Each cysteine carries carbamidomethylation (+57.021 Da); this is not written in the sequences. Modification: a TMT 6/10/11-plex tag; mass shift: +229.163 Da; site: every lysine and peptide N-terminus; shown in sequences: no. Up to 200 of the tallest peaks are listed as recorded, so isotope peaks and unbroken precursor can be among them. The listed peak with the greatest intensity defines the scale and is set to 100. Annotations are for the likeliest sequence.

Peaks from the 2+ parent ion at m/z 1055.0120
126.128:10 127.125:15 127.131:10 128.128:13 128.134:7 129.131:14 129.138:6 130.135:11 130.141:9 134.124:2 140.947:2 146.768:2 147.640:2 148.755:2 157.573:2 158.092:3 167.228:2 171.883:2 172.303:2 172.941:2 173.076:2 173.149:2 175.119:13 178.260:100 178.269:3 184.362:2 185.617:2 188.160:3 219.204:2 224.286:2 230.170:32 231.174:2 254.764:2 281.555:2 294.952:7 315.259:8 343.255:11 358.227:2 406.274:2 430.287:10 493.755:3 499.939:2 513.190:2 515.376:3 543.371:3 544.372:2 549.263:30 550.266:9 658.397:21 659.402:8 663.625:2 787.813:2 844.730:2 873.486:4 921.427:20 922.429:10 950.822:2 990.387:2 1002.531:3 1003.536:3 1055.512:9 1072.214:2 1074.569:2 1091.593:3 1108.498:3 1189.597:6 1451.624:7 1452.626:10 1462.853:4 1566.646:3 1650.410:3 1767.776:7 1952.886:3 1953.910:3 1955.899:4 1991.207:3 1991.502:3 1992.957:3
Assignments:
126.128,tag reporter
127.125,tag reporter
127.131,tag reporter
128.128,tag reporter
128.134,tag reporter
129.131,tag reporter
129.138,tag reporter
130.135,tag reporter
130.141,tag reporter
158.092,y1-NH3
175.119,y1
230.170,cleaved tag
231.174,cleaved tag isotope
315.259,a1
343.255,b1
430.287,b2
515.376,a3
543.371,b3
544.372,b3 isotope
549.263,y5
550.266,y5 isotope
658.397,b4
659.402,b4 isotope
873.486,b6
921.427,y9
922.429,y9 isotope
1002.531,b7
1003.536,b7 isotope
1451.624,y14
1452.626,y14 isotope
1566.646,y15
Best match: LSLDSQEADSGLDSGTER (99%)
PTMs: only the fixed ones | Formula: C82[13C]4H142N23[15N]O37 | Calculated monoisotopic mass: 2108.0072 Da | Precursor mass error: +1.1 ppm | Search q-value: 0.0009 | Order taken from the database: S5-Q6, A8-D9, S10-D13, S14-E17

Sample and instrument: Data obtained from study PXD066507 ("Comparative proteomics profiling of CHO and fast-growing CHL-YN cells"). Sample from Cricetulus griseus. Sample details: tmt channels: CHO-K1-IgG cells, CHL-YN-IgG cells, lung tissue (triplicates); fraction: 23. Protease for the digest: trypsin. Tandem mass spectra were obtained on Orbitrap Fusion Lumos by means of HCD fragmentation.